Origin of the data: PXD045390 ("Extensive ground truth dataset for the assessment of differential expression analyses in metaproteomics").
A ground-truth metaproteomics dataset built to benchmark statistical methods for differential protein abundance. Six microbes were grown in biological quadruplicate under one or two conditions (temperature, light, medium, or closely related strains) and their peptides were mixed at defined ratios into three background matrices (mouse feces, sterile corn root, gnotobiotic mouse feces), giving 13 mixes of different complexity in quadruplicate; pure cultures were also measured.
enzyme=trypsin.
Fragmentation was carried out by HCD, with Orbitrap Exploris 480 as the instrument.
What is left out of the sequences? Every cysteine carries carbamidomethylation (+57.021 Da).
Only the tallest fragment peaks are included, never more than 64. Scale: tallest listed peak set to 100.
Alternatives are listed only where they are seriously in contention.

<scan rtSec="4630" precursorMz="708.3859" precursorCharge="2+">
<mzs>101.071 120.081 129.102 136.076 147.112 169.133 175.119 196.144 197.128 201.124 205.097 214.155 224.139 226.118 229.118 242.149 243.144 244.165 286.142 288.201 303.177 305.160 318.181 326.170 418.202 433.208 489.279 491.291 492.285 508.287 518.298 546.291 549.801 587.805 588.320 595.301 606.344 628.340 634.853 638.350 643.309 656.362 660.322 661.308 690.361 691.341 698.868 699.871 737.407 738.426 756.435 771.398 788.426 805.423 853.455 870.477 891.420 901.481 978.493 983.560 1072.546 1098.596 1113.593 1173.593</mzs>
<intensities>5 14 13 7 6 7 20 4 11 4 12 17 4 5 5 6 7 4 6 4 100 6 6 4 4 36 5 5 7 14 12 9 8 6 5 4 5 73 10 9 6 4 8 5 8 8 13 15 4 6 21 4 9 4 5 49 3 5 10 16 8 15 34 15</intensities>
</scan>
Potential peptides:
- FGLDINKPLDQR: 50%
- FGLDLNKPLDQR: 50%
Leucine and isoleucine cannot be told apart here.
Ions assigned (top candidate): imm. Q (101.071), imm. F (120.081), y1 (175.119), LD-CO internal (201.124), b2 (205.097), LD internal (229.118), NK internal (243.144), y2 (303.177), b3 (318.181), PLD internal (326.170), y3 (418.202), b4 (433.208), y8++ (492.285), a5 (518.298), b5 (546.291), y9++ (549.801), y10++ (606.344), y5 (628.340), y11++ (634.853), b6-NH3 (643.309), precursor-NH3++ (699.871), y6-H2O (738.426), y6 (756.435), b7-NH3 (771.398), b7 (788.426), y7-NH3 (853.455), y7 (870.477), y8 (983.560), y9 (1098.596), b10 (1113.593)